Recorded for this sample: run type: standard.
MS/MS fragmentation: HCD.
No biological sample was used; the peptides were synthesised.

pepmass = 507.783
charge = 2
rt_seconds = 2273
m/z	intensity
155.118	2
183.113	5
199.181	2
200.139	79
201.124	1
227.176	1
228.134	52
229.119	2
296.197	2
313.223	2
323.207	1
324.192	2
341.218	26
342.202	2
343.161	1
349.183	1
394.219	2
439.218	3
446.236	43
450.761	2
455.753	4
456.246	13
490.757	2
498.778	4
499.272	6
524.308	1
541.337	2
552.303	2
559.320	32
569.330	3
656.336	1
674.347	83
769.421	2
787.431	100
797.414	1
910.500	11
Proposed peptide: NLLDLPSSR
How sure: 0.99
Other possibilities: none in contention
Chemical formula: C43H75N13O15
Calculated mass: 1013.5506 Da
Intensity explained: 94%
Bond coverage: 6 of 8
Order taken from the database: S7-R9
Identified fragments: 349.183 y(3)+, 446.236 y(4)+, 559.320 y(5)+, 674.347 y(6)+, 787.431 y(7)+, 394.219 y(7)++, 450.761 y(8)++, 228.134 b(2)+, 341.218 b(3)+, 456.246 b(4)+, 569.330 b(5)+, 656.336 y(6)-H2O+, 769.421 y(7)-H2O+, 323.207 b(3)-H2O+, 324.192 b(3)-NH3+, 439.218 b(4)-NH3+, 552.303 b(5)-NH3+, 200.139 a(2)+, 313.223 a(3)+, 541.337 a(5)+, 498.778 precursor-H2O++, 499.272 precursor-NH3++, 199.181 int(LL-CO), 201.124 int(LD-CO), 227.176 int(LL), 229.119 int(LD), 342.202 int(LLD)